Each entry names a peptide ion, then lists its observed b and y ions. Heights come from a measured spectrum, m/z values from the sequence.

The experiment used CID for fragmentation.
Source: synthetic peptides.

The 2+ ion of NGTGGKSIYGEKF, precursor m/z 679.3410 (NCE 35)
258.132 2 b6++
273.119 5 b3+
294.181 29 y2+
301.648 2 b7++
422.216 6 y7++
423.224 3 y3+
439.722 5 b9++
468.233 3 b10++
480.245 50 y4+
486.263 3 y8++
515.257 38 b6+
532.754 6 b11++
543.285 12 y10++
593.809 42 y11++
596.801 76 b12++
602.289 11 b7+
622.320 38 y12++
643.309 77 y5+
715.373 21 b8+
756.393 17 y6+
843.425 45 y7+
878.437 53 b9+
935.458 17 b10+
1028.541 17 y9+
1064.501 100 b11+
1085.563 53 y10+
1186.610 3 y11+
1192.596 12 b12+
1243.632 2 y12+

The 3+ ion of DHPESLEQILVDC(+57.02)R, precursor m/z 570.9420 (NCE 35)
175.119 2 y1+
253.093 2 b2+
331.668 9 y5++
335.150 11 y2+
340.156 2 b6++
388.210 8 y6++
404.677 6 b7++
450.177 46 y3+
452.239 7 y7++
468.707 18 b8++
479.188 2 b4+
516.761 10 y8++
525.249 83 b9++
549.245 100 y4+
573.303 2 y9++
581.791 40 b10++
616.819 2 y10++
631.325 37 b11++
662.329 59 y5+
679.305 4 b6+
681.340 1 y11++
688.838 5 b12++
729.867 3 y12++
768.854 3 b13++
775.413 9 y6+
798.396 2 y13++
808.347 6 b7+
903.472 2 y7+
936.406 31 b8+
1049.490 18 b9+
1162.574 1 b10+

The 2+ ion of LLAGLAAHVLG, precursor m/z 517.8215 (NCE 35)
189.123 4 y2+
227.175 12 b2+
288.192 1 y3+
298.213 4 b3+
355.234 3 b4+
374.229 3 b8++
404.737 4 y9++
423.763 41 b9++
425.251 6 y4+
461.279 3 y10++
468.318 12 b5+
480.305 100 b10++
496.288 15 y5+
539.355 7 b6+
567.325 17 y6+
610.392 4 b7+
680.409 3 y7+
737.430 12 y8+
747.451 7 b8+
808.468 42 y9+
846.520 66 b9+
921.552 1 y10+

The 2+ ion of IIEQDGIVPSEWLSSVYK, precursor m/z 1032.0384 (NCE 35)
484.277 1 b4+
496.277 3 y4+
583.309 4 y5+
599.304 3 b5+
656.325 3 b6+
696.393 2 y6+
769.409 10 b7+
854.433 2 y15++
868.477 23 b8+
882.472 3 y7+
918.954 3 y16++
1011.515 1 y8+
1098.547 1 y9+
1181.605 1 b11+
1195.599 100 y10+
1294.668 39 y11+
1407.752 2 y12+
1464.773 7 y13+
1480.768 2 b13+
1579.800 3 y14+

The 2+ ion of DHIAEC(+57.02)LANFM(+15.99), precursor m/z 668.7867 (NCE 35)
253.093 5 b2+
313.122 56 y2+
366.177 10 b3+
420.189 1 b7++
427.165 44 y3+
437.214 14 b4+
455.708 2 b8++
498.202 41 y4+
512.729 4 b9++
566.257 34 b5+
586.264 32 b10++
611.286 25 y5+
726.288 20 b6+
771.316 28 y6+
839.372 65 b7+
900.359 16 y7+
910.409 100 b8+
971.396 5 y8+
1024.452 76 b9+
1084.480 3 y9+
1171.520 61 b10+

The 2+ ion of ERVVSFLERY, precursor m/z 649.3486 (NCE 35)
286.151 4 b2+
338.182 13 y2+
416.240 1 b7++
457.243 1 y7++
467.225 4 y3+
480.761 2 b8++
484.288 5 b4+
558.812 25 b9++
571.320 6 b5+
580.309 4 y4+
584.827 100 y9++
718.388 5 b6+
727.377 5 y5+
814.409 17 y6+
831.472 12 b7+
913.478 10 y7+
960.515 19 b8+
1012.546 19 y8+

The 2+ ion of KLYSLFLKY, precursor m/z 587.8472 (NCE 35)
182.081 4 y1+
242.186 12 b2+
246.644 2 b4++
310.176 16 y2+
405.250 6 b3+
423.260 7 y3+
492.282 2 b4+
497.310 3 b8++
570.329 22 y4+
605.366 10 b5+
683.413 4 y5+
752.434 23 b6+
770.445 13 y6+
865.518 100 b7+
933.508 36 y7+
993.613 16 b8+
1046.592 31 y8+

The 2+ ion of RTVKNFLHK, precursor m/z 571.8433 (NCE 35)
243.163 1 b4++
258.156 6 b2+
284.172 35 y2+
300.185 2 b5++
357.224 2 b3+
397.256 27 y3+
443.269 3 y7++
485.319 5 b4+
493.793 3 y8++
498.791 10 b8++
544.324 13 y4+
599.362 2 b5+
746.431 100 b6+
859.515 89 b7+
885.531 1 y7+
996.574 17 b8+

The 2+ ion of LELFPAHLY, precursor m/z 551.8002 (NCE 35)
182.081 4 y1+
243.134 57 b2+
295.165 2 y2+
300.661 1 y5++
356.218 31 b3+
430.737 7 y7++
432.224 2 y3+
461.263 10 b8++
495.258 3 y8++
503.286 42 b4+
600.339 100 b5+
671.376 1 b6+
747.382 49 y6+
808.435 3 b7+
860.466 85 y7+
921.519 4 b8+
989.509 2 y8+

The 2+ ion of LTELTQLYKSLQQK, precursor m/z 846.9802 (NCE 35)
275.171 3 y2+
344.182 12 b3+
403.230 6 y3+
457.266 14 b4+
504.298 2 y8++
516.314 15 y4+
558.313 7 b5+
568.327 11 y9++
589.327 2 b10++
603.346 73 y5+
618.851 11 y10++
675.393 38 y11++
686.372 13 b6+
709.898 5 b12++
731.441 70 y6+
739.914 43 y12++
773.927 12 b13++
790.438 29 y13++
799.456 24 b7+
894.504 100 y7+
962.519 24 b8+
1007.588 61 y8+
1090.614 9 b9+
1135.647 39 y9+
1177.646 15 b10+
1236.695 50 y10+
1290.730 16 b11+
1349.779 8 y11+
1418.789 29 b12+
1478.821 5 y12+
1546.848 13 b13+

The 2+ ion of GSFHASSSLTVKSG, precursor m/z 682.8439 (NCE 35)
291.166 16 y3+
292.129 4 b3+
381.164 6 b8++
390.235 6 y4+
429.188 12 b4+
468.753 1 y10++
488.230 4 b10++
491.282 12 y5+
500.225 25 b5+
537.283 46 y11++
587.257 14 b6+
601.812 14 b12++
604.366 7 y6+
610.817 22 y12++
645.328 80 b13++
654.333 7 y13++
674.289 100 b7+
691.398 4 y7+
761.321 4 b8+
778.430 10 y8+
865.463 29 y9+
874.405 12 b9+
936.500 23 y10+
975.453 17 b10+
1073.559 3 y11+
1074.521 49 b11+
1202.616 3 b12+

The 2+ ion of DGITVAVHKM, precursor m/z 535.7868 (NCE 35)
173.056 4 b2+
278.153 17 y2+
286.140 16 b3+
342.697 2 y6++
387.187 17 b4+
393.221 25 y7++
397.214 3 b8++
415.212 32 y3+
449.763 17 y8++
461.261 8 b9++
478.273 74 y9++
486.256 13 b5+
514.281 30 y4+
557.293 8 b6+
585.318 64 y5+
656.361 10 b7+
684.386 46 y6+
785.434 100 y7+
793.420 23 b8+
898.518 2 y8+
921.515 8 b9+

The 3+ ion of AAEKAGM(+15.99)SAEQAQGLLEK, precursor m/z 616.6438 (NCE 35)
272.124 6 b3+
276.155 15 y2+
338.160 4 b7++
344.205 6 y6++
379.724 9 y7++
381.676 4 b8++
389.239 43 y3+
400.219 8 b4+
417.195 18 b9++
443.753 23 y8++
471.256 12 b5+
481.716 37 b10++
502.324 17 y4+
508.275 5 y9++
528.278 8 b6+
545.745 78 b11++
559.345 97 y5+
581.264 100 b12++
587.309 11 y11++
645.293 79 b13++
660.827 5 y12++
673.804 12 b14++
675.313 12 b7+
687.404 64 y6+
689.338 7 y13++
724.856 7 y14++
730.346 43 b15++
758.441 58 y7+
762.345 12 b8+
786.888 62 b16++
788.904 6 y15++
833.382 23 b9+
851.409 87 b17++
853.425 19 y16++
886.499 34 y8+
888.943 4 y17++
962.425 19 b10+
1015.542 27 y9+
1086.579 3 y10+
1090.483 5 b11+
1161.521 3 b12+
1289.579 1 b13+

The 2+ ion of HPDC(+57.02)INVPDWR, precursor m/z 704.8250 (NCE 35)
235.119 19 b2+
350.146 1 b3+
361.198 100 y2+
476.225 1 y3+
510.177 1 b4+
530.256 1 y8++
573.278 18 y4+
587.769 2 y9++
617.769 2 b10++
623.261 2 b5+
636.296 46 y10++
672.346 17 y5+
737.304 1 b6+
786.389 5 y6+
836.372 12 b7+
899.473 3 y7+
1048.452 69 b9+
1059.504 16 y8+
1174.531 48 y9+
1234.531 2 b10+
1271.584 5 y10+